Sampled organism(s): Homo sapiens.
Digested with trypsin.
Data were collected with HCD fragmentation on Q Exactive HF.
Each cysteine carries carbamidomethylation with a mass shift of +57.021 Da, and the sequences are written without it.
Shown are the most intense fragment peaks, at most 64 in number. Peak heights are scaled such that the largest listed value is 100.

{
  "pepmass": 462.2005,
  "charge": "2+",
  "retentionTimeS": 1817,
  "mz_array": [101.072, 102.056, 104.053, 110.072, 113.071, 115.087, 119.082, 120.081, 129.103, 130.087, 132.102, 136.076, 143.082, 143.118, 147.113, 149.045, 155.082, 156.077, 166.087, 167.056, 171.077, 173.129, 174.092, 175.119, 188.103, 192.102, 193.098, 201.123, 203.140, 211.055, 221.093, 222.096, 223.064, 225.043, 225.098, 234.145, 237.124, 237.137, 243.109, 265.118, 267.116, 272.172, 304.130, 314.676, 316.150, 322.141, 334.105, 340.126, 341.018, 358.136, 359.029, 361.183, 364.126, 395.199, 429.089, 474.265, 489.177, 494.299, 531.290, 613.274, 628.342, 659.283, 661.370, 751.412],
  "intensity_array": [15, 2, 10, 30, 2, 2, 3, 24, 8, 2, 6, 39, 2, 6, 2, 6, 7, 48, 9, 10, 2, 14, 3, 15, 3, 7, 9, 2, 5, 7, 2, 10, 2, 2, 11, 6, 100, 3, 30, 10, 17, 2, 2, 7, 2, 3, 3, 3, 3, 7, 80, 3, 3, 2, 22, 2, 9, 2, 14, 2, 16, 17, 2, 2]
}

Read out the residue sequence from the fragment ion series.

The precursor has m/z 462.2005 and charge 2+, which gives a neutral mass of 922.386 Da.

With water plus a proton (19.018) as the starting point, the y ladder from the C-terminus reads:
y1 156.077: +137.059 = H
y2 243.109: +87.032 = S
y3 358.136: +115.027 = D
y4 489.177: +131.041 = M
y6 659.283: +170.106 = a mass that would fit A + V, or G + L/I
From the last y ion up to MH+: 264.11 = a mass that would fit T + Y

The b series goes from the N-terminus, and its starting value is a proton (1.007):
b2 265.118: +264.111 = a mass that would fit T + Y
b3 322.141: +57.023 = G

Across the two ladders, b 322.141 to the complement of y 489.177: 113.08 = L/I

Partial sequence: <264.111>GLMDSH. L is written for L/I.

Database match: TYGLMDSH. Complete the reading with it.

TY accounts for the 264.111 gap (calc. 264.111).
Calculated mass 922.385 Da; observed 922.386 Da.

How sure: almost certain, 99%
Labelled peaks:
* 237.124 = a2
* 156.077 = y1
* 136.076 = immonium Y
* 243.109 = y2
* 110.072 = immonium H
* 659.283 = y6
* 225.098 = y2-18
* 265.118 = b2
* 104.053 = immonium M
* 193.098 = internal-YG-28
* 489.177 = y4
* 358.136 = y3
* 322.141 = b3
* 340.126 = y3-18
* 334.105 = internal-MDS
* 304.130 = b3-18
* 221.093 = internal-YG